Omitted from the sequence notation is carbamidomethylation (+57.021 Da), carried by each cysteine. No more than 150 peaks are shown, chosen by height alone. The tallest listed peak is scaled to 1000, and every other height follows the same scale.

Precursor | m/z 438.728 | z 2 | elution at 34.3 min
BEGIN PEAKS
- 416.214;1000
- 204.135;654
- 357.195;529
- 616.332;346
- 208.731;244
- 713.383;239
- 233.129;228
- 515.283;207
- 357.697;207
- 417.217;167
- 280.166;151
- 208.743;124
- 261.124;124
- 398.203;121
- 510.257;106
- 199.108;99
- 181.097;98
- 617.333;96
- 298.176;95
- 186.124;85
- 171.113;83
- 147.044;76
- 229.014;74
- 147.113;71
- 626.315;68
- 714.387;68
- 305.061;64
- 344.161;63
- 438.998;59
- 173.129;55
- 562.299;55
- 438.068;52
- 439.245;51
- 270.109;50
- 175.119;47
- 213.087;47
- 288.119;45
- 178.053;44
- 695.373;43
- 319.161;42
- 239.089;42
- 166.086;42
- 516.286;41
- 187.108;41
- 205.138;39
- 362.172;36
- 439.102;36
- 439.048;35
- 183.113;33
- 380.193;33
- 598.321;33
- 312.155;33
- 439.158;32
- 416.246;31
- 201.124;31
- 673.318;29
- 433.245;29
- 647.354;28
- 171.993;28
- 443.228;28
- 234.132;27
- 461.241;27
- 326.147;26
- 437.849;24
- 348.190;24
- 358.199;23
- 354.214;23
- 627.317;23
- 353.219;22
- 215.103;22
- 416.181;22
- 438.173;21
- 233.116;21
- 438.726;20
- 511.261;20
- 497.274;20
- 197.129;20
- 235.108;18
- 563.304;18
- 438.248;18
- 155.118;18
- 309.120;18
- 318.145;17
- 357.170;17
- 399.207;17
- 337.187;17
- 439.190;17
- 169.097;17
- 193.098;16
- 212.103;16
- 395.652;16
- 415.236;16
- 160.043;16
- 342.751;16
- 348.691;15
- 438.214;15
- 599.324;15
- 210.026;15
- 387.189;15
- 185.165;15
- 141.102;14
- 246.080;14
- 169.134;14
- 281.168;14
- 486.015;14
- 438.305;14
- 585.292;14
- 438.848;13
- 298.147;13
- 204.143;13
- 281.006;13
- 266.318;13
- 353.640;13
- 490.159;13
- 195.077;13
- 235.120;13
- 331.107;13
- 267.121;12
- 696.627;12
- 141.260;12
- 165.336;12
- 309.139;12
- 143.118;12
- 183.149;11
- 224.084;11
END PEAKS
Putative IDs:
1) YPTVPDGK 99%
Formula: C40H61N9O13
Monoisotopic mass: 875.4389 Da
Bonds covered: 7 of 7
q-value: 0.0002
Residues whose order the peaks leave open: none
Fragment annotation: 147.113 -> y1, 204.135 -> y2, 319.161 -> y3, 416.214 -> y4, 515.283 -> y5, 616.332 -> y6, 713.383 -> y7, 357.195 -> y7^2+, 261.124 -> b2, 362.172 -> b3, 461.241 -> b4, 673.318 -> b6, 186.124 -> y2-H2O, 187.108 -> y2-NH3, 398.203 -> y4-H2O, 497.274 -> y5-H2O, 598.321 -> y6-H2O, 695.373 -> y7-H2O, 348.190 -> y7-H2O^2+, 344.161 -> b3-H2O, 443.228 -> b4-H2O, 233.129 -> a2, 433.245 -> a4, 438.726 -> precursor^2+, 169.134 -> internal VP-CO, 171.113 -> internal PT-CO, 173.129 -> internal TV-CO, 181.097 -> internal PT-H2O, 183.113 -> internal TV-H2O, 197.129 -> internal VP, 199.108 -> internal PT, 201.124 -> internal TV, 213.087 -> internal PD, 270.109 -> internal PDG, 280.166 -> internal PTV-H2O, 298.176 -> internal PTV, 312.155 -> internal VPD, 510.257 -> internal PTVPD, 205.138 -> y2 M+1, 234.132 -> a2 M+1, 281.168 -> internal PTV-H2O M+1, 348.691 -> y7-H2O^2+ M+1, 357.697 -> y7^2+ M+1, 358.199 -> y7^2+ M+2, 399.207 -> y4-H2O M+1, 417.217 -> y4 M+1, 511.261 -> internal PTVPD M+1, 516.286 -> y5 M+1, 599.324 -> y6-H2O M+1, 617.333 -> y6 M+1, 714.387 -> y7 M+1

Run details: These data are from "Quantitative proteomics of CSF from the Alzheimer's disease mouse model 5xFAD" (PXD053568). The material is from Mus musculus. Conditions of this sample: material: cerebrospinal fluid. Protease: trypsin. Instrument: Q Exactive HF, HCD.